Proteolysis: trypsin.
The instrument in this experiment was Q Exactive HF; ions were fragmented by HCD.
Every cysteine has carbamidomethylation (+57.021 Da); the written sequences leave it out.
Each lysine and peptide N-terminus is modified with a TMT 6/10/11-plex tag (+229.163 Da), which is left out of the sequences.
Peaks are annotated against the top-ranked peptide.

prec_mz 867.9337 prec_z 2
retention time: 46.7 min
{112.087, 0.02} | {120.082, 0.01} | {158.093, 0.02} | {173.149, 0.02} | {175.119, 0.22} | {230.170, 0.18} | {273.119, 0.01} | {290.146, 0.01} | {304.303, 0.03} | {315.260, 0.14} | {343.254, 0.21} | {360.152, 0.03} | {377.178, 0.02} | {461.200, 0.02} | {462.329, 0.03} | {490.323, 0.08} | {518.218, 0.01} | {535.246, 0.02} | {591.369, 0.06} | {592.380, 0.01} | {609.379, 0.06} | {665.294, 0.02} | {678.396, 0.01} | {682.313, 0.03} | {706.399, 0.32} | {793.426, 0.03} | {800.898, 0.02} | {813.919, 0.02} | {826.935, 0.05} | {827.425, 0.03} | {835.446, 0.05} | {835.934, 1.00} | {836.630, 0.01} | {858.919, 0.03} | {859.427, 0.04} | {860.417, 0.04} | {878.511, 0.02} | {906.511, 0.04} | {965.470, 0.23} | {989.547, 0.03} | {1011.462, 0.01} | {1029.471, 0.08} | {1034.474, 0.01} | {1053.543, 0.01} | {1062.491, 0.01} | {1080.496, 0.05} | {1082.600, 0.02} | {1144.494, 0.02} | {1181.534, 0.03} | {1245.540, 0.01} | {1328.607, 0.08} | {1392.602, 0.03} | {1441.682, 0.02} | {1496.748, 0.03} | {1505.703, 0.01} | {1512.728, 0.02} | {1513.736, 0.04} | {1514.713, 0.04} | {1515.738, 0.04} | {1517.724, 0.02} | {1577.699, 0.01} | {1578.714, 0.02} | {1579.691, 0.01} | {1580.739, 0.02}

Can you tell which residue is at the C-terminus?
R, that is, arginine.

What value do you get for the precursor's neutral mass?
Mass (neutral) 1733.853 Da, computed as (m/z − 1.00728) × 2.

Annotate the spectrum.
y1 (175.119), y2 (290.146), y3 (377.178), y5 (535.246), y6 (682.313), y9 (1029.471), y10 (1144.494), y11 (1245.540), y12 (1392.602), b1 (343.254), b2 (490.323), b3 (591.369), b4 (706.399), b5 (793.426), b6 (906.511), b7 (1053.543), y1-NH3 (158.093), y2-NH3 (273.119), y3-NH3 (360.152), y4-NH3 (461.200), y5-NH3 (518.218), y6-NH3 (665.294), y9-CH4SO (965.470), y9-H2O (1011.462), y10-CH4SO (1080.496), y12-CH4SO (1328.607), b7-CH4SO (989.547), b12-CH4SO (1496.748), a1 (315.260), a2 (462.329), parent-CH4SO^2 (835.934), parent-H2O^2 (858.919), parent-NH3^2 (859.427), imm. R-NH3 (112.087), imm. F (120.082), tag ion (230.170)

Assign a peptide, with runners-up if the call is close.
IFTN[+0.9840]SLM[+15.9949]FGTSDR (very strong, 99%)

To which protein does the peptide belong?
Somatotropin (Gh1, P01244), residues 121 to 133.